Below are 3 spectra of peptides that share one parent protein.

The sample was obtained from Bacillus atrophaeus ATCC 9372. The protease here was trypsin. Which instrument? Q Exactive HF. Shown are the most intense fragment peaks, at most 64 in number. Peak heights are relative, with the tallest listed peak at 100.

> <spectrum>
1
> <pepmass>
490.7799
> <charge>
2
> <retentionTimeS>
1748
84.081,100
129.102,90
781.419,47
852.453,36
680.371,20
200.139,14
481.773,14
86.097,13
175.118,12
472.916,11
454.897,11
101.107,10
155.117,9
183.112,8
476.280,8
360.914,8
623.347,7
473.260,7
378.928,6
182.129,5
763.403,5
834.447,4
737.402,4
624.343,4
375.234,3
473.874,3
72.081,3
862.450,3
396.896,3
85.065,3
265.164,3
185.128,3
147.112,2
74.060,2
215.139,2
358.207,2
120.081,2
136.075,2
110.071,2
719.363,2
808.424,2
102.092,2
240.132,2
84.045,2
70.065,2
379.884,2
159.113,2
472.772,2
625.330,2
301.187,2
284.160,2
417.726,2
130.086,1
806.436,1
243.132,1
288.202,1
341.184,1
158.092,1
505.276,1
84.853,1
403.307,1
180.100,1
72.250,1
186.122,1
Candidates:
1) KATGFTSIR (99%)
Peaks accounted for: 74.060 (T immonium); 84.081 (K-NH3 immonium); 86.097 (L/I immonium); 101.107 (a1); 120.081 (F immonium); 158.092 (y1-NH3); 175.118 (y1); 182.129 (b2-H2O); 183.112 (b2-NH3); 200.139 (b2); 284.160 (b3-NH3); 288.202 (y2); 301.187 (b3); 341.184 (b4-NH3); 358.207 (b4); 375.234 (y3); 417.726 (y8-H2O^2+); 476.280 (y4); 481.773 (parent-H2O^2+); 505.276 (b5); 623.347 (y5); 680.371 (y6); 763.403 (y7-H2O); 781.419 (y7); 806.436 (b8); 834.447 (y8-H2O); 852.453 (y8)

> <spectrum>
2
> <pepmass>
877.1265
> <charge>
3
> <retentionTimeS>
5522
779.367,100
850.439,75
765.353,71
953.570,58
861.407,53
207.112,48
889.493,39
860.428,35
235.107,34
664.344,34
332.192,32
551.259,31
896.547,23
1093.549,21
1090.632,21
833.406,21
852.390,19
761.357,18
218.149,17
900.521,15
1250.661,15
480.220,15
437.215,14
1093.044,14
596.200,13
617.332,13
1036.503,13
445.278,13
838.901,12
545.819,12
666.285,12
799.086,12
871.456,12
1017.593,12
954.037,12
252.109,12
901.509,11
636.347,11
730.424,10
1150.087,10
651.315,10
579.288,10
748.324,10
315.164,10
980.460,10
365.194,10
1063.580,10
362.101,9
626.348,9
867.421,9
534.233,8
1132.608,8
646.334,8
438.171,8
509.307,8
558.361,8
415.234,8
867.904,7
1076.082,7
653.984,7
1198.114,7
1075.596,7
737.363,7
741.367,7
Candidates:
1) SFMDDKKPVFAIC[Carbamidomethyl]HGPQLLINAK (99%)
Peaks accounted for: 207.112 (a2); 218.149 (y2); 235.107 (b2); 315.164 (y3-NH3); 332.192 (y3); 362.101 (internal-MDD); 415.234 (internal-PVFA); 445.278 (y4); 545.819 (y10^2+); 558.361 (y5); 596.200 (b5); 617.332 (y11-NH3^2+); 761.357 (b13-H2O^2+); 799.086 (y21^3+); 838.901 (b14^2+); 852.390 (b7); 867.421 (b15^2+); 871.456 (parent-NH3^3+); 889.493 (y16^2+); 896.547 (y8); 953.570 (y9); 1017.593 (y18^2+); 1036.503 (b18^2+); 1090.632 (y10); 1093.044 (b19^2+); 1093.549 (b19^2+ 13C); 1132.608 (y20^2+); 1198.114 (y21^2+); 1250.661 (y11)

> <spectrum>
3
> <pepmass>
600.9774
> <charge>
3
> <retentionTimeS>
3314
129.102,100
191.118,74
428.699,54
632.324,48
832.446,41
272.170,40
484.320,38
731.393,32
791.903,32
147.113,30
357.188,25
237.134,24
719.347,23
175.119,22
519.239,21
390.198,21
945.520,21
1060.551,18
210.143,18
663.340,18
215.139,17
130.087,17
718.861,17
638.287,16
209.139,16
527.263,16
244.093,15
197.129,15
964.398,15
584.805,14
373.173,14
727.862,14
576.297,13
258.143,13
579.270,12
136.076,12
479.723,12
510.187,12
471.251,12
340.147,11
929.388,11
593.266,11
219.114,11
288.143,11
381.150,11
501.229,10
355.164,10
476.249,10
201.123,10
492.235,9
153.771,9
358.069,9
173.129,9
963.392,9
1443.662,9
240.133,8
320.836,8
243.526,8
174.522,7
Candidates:
1) AFKEAGHDLTVIENEK (99%)
Peaks accounted for: 129.102 (y1-H2O); 130.087 (y1-NH3); 147.113 (y1); 173.129 (internal-TV-CO); 191.118 (a2); 197.129 (internal-LT-H2O); 201.123 (internal-TV); 215.139 (internal-LT); 219.114 (b2); 244.093 (internal-EN); 258.143 (y2-H2O); 373.173 (y3-NH3); 381.150 (internal-AGHD); 390.198 (y3); 428.699 (b8^2+); 476.249 (b4); 501.229 (y4-H2O); 519.239 (y4); 527.263 (b10-NH3^2+); 576.297 (b11-H2O^2+); 632.324 (y5); 663.340 (y12^2+); 718.861 (y13-H2O^2+); 719.347 (y13-NH3^2+); 727.862 (y13^2+); 731.393 (y6); 791.903 (y14^2+); 832.446 (y7); 945.520 (y8); 1060.551 (y9)

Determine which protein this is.
YfkM (BATR1942_01500, A0ABM5LTU7).

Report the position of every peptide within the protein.
AFKEAGHDLTVIENEK (24-39), SFMDDKKPVFAICHGPQLLINAK (92-114), KATGFTSIR (120-128).

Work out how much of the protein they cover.
Of 171 residues, they cover 48 (28%).